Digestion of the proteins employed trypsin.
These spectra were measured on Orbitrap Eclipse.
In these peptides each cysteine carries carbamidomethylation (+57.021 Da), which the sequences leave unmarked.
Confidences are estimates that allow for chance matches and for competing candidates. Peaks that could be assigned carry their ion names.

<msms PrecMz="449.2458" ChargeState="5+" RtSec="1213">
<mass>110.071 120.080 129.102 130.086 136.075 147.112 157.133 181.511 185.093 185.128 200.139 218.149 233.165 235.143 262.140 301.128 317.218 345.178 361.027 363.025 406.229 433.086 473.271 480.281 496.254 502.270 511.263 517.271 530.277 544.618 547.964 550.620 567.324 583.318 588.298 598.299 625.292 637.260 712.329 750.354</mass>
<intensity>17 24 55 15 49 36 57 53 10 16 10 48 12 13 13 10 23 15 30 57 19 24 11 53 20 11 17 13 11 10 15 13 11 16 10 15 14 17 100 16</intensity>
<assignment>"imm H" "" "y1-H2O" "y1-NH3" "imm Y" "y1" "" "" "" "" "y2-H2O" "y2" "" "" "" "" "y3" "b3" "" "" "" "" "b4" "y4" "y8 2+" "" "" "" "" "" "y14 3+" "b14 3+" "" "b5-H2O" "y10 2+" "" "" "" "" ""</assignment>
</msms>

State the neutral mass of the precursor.
In daltons, 2241.193, from (m/z − 1.00728) × 5.

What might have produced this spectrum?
{"KTDKQPLQKPSHCTIYVAK": 0.99}

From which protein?
Leucine--tRNA ligase, cytoplasmic (LARS1, Q9P2J5), residues 924 to 942.

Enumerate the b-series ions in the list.
b3, b4 and b14.

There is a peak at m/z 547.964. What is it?
For m/z 547.964, the assignment is y14 3+: the last 14 residues (PLQKPSHCTIYVAK), charge 3+.